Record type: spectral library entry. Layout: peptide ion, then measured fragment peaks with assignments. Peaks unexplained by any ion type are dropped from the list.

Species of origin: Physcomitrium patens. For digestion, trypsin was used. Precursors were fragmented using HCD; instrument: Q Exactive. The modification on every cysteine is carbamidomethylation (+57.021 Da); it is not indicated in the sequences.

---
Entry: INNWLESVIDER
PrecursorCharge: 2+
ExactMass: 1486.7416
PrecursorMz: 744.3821
peak_list:
  960.486: 100  # y8
  304.161: 93  # y2
  718.369: 84  # y6
  532.265: 76  # y4
  228.134: 76  # b2
  342.177: 70  # b3
  847.426: 64  # y7
  175.118: 48  # y1
Certainty: 99%

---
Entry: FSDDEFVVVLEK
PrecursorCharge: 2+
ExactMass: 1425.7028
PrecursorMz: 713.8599
peak_list:
  120.081: 100  # imm. F
  207.113: 21  # a2
  833.509: 12  # y7
  235.107: 11  # b2
  389.239: 11  # y3
  587.374: 9  # y5
  488.308: 9  # y4
  258.144: 9  # y2-H2O
  147.113: 9  # y1
  245.077: 7  # int DE
  129.102: 6  # y1-H2O
  276.155: 5  # y2
Certainty: 99%

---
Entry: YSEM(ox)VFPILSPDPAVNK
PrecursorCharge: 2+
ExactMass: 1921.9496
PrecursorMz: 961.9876
peak_list:
  1150.653: 100  # y11
  528.315: 76  # y5
  740.394: 42  # y7
  827.422: 28  # y8
  527.181: 24  # b4
  1297.703: 24  # y12
  940.507: 19  # y9
  463.182: 17  # b4-CH4SO
  598.255: 16  # a5
  773.316: 15  # b6
  626.248: 15  # b5
  364.116: 15  # int SEM(ox)
  394.176: 15  # int M(ox)VF
  277.085: 14  # int EM(ox)
  709.319: 13  # b6-CH4SO
  259.075: 10  # int EM(ox)-H2O
  509.162: 10  # b4-H2O
  261.157: 10  # y2
  251.101: 8  # b2
Certainty: 99%